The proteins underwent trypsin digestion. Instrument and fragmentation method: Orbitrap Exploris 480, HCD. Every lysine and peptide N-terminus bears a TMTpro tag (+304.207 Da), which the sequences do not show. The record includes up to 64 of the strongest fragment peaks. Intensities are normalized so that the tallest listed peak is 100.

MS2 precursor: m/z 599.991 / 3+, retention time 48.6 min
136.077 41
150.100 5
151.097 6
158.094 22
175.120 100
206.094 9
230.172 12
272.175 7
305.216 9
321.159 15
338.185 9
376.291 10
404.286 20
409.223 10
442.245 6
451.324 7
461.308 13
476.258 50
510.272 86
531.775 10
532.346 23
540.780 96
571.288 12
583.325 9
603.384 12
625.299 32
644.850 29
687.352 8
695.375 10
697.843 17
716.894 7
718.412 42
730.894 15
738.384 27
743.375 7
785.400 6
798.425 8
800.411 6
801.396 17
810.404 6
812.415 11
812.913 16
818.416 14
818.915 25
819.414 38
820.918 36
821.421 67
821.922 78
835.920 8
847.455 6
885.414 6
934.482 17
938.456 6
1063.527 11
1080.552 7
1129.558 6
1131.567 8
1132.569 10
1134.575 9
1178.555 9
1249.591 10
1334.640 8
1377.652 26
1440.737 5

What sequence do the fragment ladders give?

For precursor m/z 599.991 and charge 3+: neutral mass 1796.951 Da.

The y series is read from the C-terminus and starts from water plus a proton (19.018):
y1 175.120: +156.102 = R
y2 338.185: +163.065 = Y
y3 409.223: +71.038 = A
y4 510.272: +101.049 = T
y5 625.299: +115.027 = D
y6 738.384: +113.085 = L/I
y 1080.552: +342.168 = possibly R + W
Delta mass, final y ion to intact peptide (MH+): 717.41 = residues not identified by this step

From a start of one proton (1.007), the b ions read from the N-terminal end:
b1 404.286: +403.279 = V with the terminal +304.21
b2 461.308: +57.022 = G
b3 532.346: +71.038 = A
b4 603.384: +71.038 = A
b5 718.412: +115.028 = D
b6 847.455: +129.043 = E

b 847.455 plus y 738.384 differs from the neutral mass plus two protons by 213.13 = possibly G + R, or N + V

From these steps alone: VGAADE[gap 213.13]LDTAYR. L stands for leucine or isoleucine, which have the same mass.

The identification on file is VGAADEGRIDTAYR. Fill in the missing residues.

Gap 213.13 -> GR (213.123)
The peptide's calculated mass is 1796.934 Da.

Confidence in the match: 99%
What each peak is: 136.077 = immonium Y; 158.094 = y1-NH3; 175.120 = y1; 305.216 = whole tag; 321.159 = y2-NH3; 338.185 = y2; 376.291 = a1; 404.286 = b1; 409.223 = y3; 442.245 = internal GRID; 461.308 = b2; 476.258 = y8^2+; 510.272 = y4; 531.775 = y9-H2O^2+; 532.346 = b3; 540.780 = y9^2+; 603.384 = b4; 625.299 = y5; 644.850 = b10^2+; 695.375 = b11^2+; 697.843 = y13^2+; 718.412 = b5; 730.894 = b12^2+; 738.384 = y6; 847.455 = b6; 934.482 = y8-NH3; 1063.527 = y9-NH3; 1080.552 = y9; 1178.555 = y10-NH3; 1249.591 = y11-NH3; 1377.652 = y13-NH3